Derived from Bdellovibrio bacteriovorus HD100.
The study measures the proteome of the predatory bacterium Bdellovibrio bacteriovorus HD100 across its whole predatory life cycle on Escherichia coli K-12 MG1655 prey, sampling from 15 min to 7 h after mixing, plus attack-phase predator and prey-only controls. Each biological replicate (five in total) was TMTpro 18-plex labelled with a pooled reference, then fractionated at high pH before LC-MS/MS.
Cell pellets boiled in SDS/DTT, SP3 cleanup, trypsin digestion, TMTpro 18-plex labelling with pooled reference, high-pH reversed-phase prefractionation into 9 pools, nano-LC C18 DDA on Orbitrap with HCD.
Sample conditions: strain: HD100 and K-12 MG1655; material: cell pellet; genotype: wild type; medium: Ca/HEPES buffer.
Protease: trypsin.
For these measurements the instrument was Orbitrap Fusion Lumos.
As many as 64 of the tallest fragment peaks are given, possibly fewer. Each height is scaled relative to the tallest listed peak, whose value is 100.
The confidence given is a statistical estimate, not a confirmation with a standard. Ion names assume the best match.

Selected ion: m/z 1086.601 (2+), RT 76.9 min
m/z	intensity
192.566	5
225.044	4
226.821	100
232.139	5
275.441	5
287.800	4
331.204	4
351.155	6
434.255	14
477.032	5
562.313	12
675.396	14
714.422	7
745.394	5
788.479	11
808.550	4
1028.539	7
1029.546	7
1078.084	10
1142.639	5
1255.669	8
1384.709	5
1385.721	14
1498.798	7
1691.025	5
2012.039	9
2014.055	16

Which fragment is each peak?
232.139: y2
331.204: y3
714.422: y7
1028.539: y10
1255.669: y12
1384.709: y13
434.255: b1
562.313: b2
675.396: b3
788.479: b4
1078.084: prec-NH3^2
1029.546: y10+i

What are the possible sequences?
[+304.2071]-EQLIENIQGEGINVVGR, 99%

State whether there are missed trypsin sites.
Zero missed sites.